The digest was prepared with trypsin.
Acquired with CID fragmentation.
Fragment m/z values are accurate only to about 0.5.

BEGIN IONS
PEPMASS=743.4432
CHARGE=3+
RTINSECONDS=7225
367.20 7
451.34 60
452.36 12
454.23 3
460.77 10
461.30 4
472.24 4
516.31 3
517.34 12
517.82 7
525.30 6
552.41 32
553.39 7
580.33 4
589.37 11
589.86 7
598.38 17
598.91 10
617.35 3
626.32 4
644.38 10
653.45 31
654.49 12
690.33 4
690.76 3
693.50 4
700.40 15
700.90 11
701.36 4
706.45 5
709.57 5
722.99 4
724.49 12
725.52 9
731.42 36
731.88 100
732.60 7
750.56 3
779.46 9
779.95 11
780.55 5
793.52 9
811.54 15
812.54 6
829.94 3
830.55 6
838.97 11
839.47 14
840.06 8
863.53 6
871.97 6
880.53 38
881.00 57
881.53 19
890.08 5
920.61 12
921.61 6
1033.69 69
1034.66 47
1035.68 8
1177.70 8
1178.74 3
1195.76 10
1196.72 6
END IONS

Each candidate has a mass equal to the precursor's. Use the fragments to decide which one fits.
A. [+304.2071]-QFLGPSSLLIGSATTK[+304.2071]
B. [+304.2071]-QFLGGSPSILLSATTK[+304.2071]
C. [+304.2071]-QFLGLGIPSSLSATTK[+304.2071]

The peptide is [+304.2071]-QFLGLGIPSSLSATTK[+304.2071] (C). Per candidate, the matched b and y ions number 8 for A, 8 for B and 13 for C.

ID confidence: secure, 99%
Peak identities: 451.34 [y1]; 552.41 [y2]; 653.45 [y3]; 724.49 [y4]; 811.54 [y5]; 1195.76 [y9]; 598.38 [y9^2+]; 580.33 [b2]; 693.50 [b3]; 750.56 [b4]; 863.53 [b5]; 920.61 [b6]; 1033.69 [b7]; 517.34 [b7^2+]; 709.57 [b11^2+]; 839.47 [b14^2+]; 706.45 [y4-H2O]; 793.52 [y5-H2O]; 1177.70 [y9-H2O]; 589.37 [y9-H2O^2+]; 700.40 [b11-H2O^2+]; 779.46 [b13-H2O^2+]; 880.53 [b15-H2O^2+]; 452.36 [y1 M+1]; 553.39 [y2 M+1]; 654.49 [y3 M+1]; 812.54 [y5 M+1]; 921.61 [b6 M+1]; 1034.66 [b7 M+1]; 1196.72 [y9 M+1]